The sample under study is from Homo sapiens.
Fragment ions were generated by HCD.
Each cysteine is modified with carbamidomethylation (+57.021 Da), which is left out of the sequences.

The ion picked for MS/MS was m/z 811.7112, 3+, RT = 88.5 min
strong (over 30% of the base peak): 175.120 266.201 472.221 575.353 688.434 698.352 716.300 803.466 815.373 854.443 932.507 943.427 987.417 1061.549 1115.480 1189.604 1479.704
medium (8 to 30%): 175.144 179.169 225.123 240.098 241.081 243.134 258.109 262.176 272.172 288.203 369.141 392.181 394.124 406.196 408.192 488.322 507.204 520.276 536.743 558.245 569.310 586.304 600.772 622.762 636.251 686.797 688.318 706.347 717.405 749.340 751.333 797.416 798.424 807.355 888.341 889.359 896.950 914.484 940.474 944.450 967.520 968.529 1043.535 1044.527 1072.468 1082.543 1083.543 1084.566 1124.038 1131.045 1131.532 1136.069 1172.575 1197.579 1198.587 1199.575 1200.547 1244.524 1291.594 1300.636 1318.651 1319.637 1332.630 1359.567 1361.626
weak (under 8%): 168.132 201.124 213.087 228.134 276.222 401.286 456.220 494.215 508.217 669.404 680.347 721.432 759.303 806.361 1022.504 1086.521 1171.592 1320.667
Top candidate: GDPSDRMEVQEQEEDISSLIR (0.99)
Modified residues: none
Calculated monoisotopic mass: 2432.1125 Da
Mass error: -0.3 ppm
Intensity explained: 45%
Backbone bonds with an ion: 15 of 20
Protein match: DNA-dependent protein kinase catalytic subunit (PRKDC, P78527)
Location: 3212-3232
Organism: Homo sapiens
Stretches of unproven order: G1-D2, P3-M7
Annotation: 175.120 is y1 | 201.124 is int. IS | 213.087 is int. DP | 228.134 is int. VQ | 240.098 is int. QE-H2O | 258.109 is int. QE | 288.203 is y2 | 401.286 is y3 | 456.220 is int. PSDR | 488.322 is y4 | 494.215 is b9(2+) | 558.245 is b10(2+) | 575.353 is y5 | 586.304 is y10-H2O(2+) | 622.762 is b11(2+) | 686.797 is b12(2+) | 688.434 is y6 | 716.300 is int. PSDRME | 759.303 is b7 | 803.466 is y7 | 888.341 is b8 | 914.484 is y8-H2O | 932.507 is y8 | 987.417 is b9 | 1043.535 is y9-H2O | 1044.527 is y9-NH3 | 1061.549 is y9 | 1115.480 is b10 | 1131.045 is y19(2+) | 1171.592 is y10-H2O | 1172.575 is y10-NH3 | 1189.604 is y10 | 1244.524 is b11 | 1300.636 is y11-H2O | 1318.651 is y11